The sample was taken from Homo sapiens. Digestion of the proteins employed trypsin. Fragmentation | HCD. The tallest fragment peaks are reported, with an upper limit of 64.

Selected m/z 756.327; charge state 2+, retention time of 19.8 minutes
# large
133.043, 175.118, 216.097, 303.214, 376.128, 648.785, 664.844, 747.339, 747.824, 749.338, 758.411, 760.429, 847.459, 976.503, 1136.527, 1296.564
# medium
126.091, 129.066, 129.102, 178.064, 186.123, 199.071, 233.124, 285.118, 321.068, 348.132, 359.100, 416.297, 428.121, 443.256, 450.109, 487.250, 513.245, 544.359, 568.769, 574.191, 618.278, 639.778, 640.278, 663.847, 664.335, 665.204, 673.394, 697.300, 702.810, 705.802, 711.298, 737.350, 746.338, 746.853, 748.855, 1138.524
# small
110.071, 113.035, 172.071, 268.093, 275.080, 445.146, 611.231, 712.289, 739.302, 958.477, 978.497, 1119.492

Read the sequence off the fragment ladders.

Precursor: m/z 756.327; charge: 2+; neutral mass: 1510.639 Da.

y series | from C-terminus | start H2O + H+ (19.018):
y1 175.118: +156.100 = R
y2 303.214: +128.096 = K
y3 416.297: +113.083 = L/I
y4 544.359: +128.062 = Q
y5 673.394: +129.035 = E
y6 760.429: +87.035 = S
y7 847.459: +87.030 = S
y8 976.503: +129.044 = E
y9 1136.527: +160.024 = C(+57.02)
y10 1296.564: +160.037 = C(+57.02)
Beyond the last y ion, up to the whole peptide (MH+): 215.08 = a gap, perhaps N + T, or Q + S

b fragments, read from the N-terminus, starting with one proton (1.007):
b2 216.097: +215.090 = a gap, perhaps N + T, or Q + S
b3 376.128: +160.031 = C(+57.02)
b5 665.204: +289.076 = a gap, perhaps C(+57.02) + E

Result: [215.090 Da]C(cam)C(cam)ESSEQLKR, incomplete where a mass is shown. Leu and Ile weigh the same, so both are written L.

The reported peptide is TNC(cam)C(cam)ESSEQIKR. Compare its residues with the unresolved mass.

215.090: TN, 215.091 by calculation
Peptide mass: 1510.650 Da (calculated).

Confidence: probable, 90%
Peak assignments:
133.043	imm C(cam)
175.118	y1
199.071	b2-NH3
216.097	b2
275.080	internal NC(cam)
303.214	y2
321.068	internal C(cam)C(cam)
348.132	a3
359.100	b3-NH3
376.128	b3
416.297	y3
450.109	internal C(cam)C(cam)E
544.359	y4
568.769	y9 2+
639.778	y10-H2O 2+
640.278	y10-NH3 2+
648.785	y10 2+
665.204	b5
673.394	y5
697.300	y11-NH3 2+
705.802	y11 2+
747.824	p-NH3 2+
760.429	y6
847.459	y7
976.503	y8
1136.527	y9
1296.564	y10